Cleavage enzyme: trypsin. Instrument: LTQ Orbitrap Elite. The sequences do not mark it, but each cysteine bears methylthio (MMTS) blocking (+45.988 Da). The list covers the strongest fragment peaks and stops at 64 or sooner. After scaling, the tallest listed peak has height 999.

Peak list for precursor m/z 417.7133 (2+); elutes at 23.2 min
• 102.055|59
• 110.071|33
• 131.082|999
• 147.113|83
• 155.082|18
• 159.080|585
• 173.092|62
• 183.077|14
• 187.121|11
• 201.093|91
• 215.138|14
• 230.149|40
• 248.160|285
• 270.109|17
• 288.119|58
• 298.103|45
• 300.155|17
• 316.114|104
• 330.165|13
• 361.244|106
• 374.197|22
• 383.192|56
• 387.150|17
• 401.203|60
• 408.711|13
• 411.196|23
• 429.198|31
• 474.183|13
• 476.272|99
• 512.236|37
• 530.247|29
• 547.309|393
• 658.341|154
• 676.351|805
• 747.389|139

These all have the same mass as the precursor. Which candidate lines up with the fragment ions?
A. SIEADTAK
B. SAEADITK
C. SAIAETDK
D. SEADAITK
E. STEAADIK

B, sequence SAEADITK. Matches among the b and y ions: 5 for A, 10 for B, 4 for C, 8 for D and 3 for E.

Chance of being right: 99%
Ion assignments: 102.06 Imm-E, 131.08 a2, 147.11 y1, 215.14 internal IT, 230.15 y2-H2O, 248.16 y2, 270.11 b3-H2O, 288.12 b3, 298.10 internal EAD-H2O, 300.16 internal ADI, 316.11 internal EAD, 330.17 y6-NH3++, 361.24 y3, 374.20 y7++, 387.15 internal AEAD, 401.20 internal ADIT, 408.71 precursor-H2O++, 429.20 internal EADI, 474.18 b5, 476.27 y4, 547.31 y5, 658.34 y6-H2O, 676.35 y6, 747.39 y7